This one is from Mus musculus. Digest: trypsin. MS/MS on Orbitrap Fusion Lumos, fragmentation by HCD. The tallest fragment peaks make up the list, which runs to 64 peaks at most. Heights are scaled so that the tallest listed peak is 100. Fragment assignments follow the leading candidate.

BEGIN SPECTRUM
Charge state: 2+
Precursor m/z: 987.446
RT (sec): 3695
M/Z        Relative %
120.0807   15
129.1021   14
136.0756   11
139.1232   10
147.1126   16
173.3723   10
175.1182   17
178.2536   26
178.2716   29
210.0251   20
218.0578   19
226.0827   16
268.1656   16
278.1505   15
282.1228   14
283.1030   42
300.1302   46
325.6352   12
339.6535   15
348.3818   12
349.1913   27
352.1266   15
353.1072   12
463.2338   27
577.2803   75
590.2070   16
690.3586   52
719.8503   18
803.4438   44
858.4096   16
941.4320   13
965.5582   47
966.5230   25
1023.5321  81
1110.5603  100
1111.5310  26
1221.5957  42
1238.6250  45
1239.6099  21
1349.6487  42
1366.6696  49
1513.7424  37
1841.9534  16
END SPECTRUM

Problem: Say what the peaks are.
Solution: 120.08 [F immonium], 129.10 [y1-H2O], 136.08 [Y immonium], 147.11 [y1], 218.06 [int GC(+57.02)], 226.08 [b2-H2O], 278.15 [y2], 283.10 [b3-H2O], 300.13 [int NNA], 349.19 [y3], 463.23 [y4], 577.28 [y5], 590.21 [b5-H2O], 690.36 [y6], 803.44 [y7], 966.52 [y8], 1023.53 [y9], 1110.56 [y10], 1221.60 [y11-NH3], 1238.63 [y11], 1349.65 [y12-NH3], 1366.67 [y12], 1513.74 [y13]

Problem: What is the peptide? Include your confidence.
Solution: {"ENGC(+57.02)FQQSGYLLNNAMK": "99%"}

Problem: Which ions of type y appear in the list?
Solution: y1, y2, y3, y4, y5, y6, y7, y8, y9, y10, y11, y12 and y13.

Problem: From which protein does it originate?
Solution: Pregnancy zone protein (Pzp, Q61838), residues 1089 to 1105.